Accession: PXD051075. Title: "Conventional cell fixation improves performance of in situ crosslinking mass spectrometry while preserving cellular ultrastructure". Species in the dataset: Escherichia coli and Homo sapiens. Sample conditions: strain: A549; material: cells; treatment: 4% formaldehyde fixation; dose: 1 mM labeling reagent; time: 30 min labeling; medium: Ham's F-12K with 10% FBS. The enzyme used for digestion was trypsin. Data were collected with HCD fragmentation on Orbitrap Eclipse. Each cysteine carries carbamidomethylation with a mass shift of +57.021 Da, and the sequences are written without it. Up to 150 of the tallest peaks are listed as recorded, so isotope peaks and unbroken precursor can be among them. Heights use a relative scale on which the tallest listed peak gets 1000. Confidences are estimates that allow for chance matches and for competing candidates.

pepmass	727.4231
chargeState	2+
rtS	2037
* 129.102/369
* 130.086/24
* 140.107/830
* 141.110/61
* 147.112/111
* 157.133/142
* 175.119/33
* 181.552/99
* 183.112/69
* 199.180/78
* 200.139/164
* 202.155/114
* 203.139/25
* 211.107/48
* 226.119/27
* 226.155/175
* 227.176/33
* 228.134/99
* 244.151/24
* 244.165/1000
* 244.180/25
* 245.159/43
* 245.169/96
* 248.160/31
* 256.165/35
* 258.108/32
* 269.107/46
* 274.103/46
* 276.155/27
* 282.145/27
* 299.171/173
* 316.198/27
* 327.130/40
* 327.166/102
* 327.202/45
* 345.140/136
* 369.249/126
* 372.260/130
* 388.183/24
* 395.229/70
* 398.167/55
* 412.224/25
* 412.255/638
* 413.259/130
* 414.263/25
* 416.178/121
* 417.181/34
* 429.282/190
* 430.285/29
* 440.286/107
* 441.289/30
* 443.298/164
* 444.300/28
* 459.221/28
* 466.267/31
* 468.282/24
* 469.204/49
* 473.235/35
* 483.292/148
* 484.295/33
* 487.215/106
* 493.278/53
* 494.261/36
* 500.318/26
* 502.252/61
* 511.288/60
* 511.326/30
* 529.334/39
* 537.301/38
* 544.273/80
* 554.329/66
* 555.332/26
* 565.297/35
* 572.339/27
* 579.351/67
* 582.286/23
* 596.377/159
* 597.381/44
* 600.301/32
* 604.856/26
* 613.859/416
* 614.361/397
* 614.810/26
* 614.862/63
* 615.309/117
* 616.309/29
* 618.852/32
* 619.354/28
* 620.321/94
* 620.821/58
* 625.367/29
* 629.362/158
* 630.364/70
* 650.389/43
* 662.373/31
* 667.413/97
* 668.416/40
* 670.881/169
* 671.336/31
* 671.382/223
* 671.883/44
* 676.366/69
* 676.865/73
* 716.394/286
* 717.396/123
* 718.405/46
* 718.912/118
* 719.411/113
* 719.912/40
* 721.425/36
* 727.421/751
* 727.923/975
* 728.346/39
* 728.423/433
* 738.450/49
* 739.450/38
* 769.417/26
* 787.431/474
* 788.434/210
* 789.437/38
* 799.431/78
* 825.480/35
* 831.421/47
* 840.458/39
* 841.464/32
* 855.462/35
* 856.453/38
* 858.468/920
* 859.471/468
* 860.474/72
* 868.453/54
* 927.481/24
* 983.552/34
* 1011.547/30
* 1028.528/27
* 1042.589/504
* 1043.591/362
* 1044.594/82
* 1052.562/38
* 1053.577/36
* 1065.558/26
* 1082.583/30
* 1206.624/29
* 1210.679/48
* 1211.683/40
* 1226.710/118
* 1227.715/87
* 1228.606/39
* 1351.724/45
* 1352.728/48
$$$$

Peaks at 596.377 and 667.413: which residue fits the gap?
Observed difference: 71.036. Matching residue: alanine (A). Residue mass: 71.037.

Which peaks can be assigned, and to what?
129.102,y1-H2O
130.086,y1-NH3
147.112,y1
200.139,a2
211.107,b2-NH3
226.155,y2-H2O
228.134,b2
244.165,y2
245.169,y2 isotope
256.165,internal K[Propionyl]A
258.108,internal GEA
274.103,internal SGE
299.171,internal NK[Propionyl]
327.202,internal K[Propionyl]AA
345.140,internal ASGE
369.249,internal K[Propionyl]K[Propionyl]
372.260,y3
395.229,b3-NH3
412.255,b3
413.259,b3 isotope
414.263,b3 2nd isotope
440.286,internal K[Propionyl]K[Propionyl]A
441.289,internal K[Propionyl]K[Propionyl]A isotope
443.298,y4
444.300,y4 isotope
483.292,internal NK[Propionyl]K[Propionyl]
484.295,internal NK[Propionyl]K[Propionyl] isotope
511.326,internal K[Propionyl]K[Propionyl]AA
554.329,y5-H2O
555.332,y5-H2O isotope
572.339,y5
579.351,b4-NH3
596.377,b4
597.381,b4 isotope
604.856,y11-H2O++
613.859,y11++
614.361,y11++ isotope
614.862,y11++ 2nd isotope
629.362,y6
630.364,y6 isotope
650.389,b5-NH3
662.373,y12-NH3++
667.413,b5
668.416,b5 isotope
670.881,y12++
671.382,y12++ isotope
671.883,y12++ 2nd isotope
716.394,y7
717.396,y7 isotope
718.405,y7 2nd isotope
718.912,precursor-NH3++
719.411,precursor-NH3++ isotope
719.912,precursor-NH3++ 2nd isotope
721.425,b6-NH3
727.421,precursor++
727.923,precursor++ isotope
728.423,precursor++ 2nd isotope
738.450,b6
739.450,b6 isotope
769.417,y8-H2O
787.431,y8
788.434,y8 isotope
789.437,y8 2nd isotope
825.480,b7
840.458,y9-H2O
841.464,y9-H2O isotope
858.468,y9
859.471,y9 isotope
860.474,y9 2nd isotope
983.552,a9
1011.547,b9
1042.589,y10
1043.591,y10 isotope
1044.594,y10 2nd isotope
1065.558,b10-NH3
1082.583,b10
1210.679,b11
1211.683,b11 isotope
1226.710,y11
1227.715,y11 isotope

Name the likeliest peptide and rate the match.
LNK[Propionyl]K[Propionyl]AASGEAKPK, probability 90%

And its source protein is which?
Histone H1.4 (H1-4, P10412, Homo sapiens), residues 107 to 119; the same sequence is also encoded elsewhere (other genes: 2).

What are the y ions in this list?
y1, y2, y3, y4, y5, y6, y7, y8, y9, y10, y11 and y12.

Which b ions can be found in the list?
b2, b3, b4, b5, b6, b7, b9, b10 and b11.

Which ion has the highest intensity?
Peak m/z 244.165 -> y2: the last 2 residues (PK), charge 1+.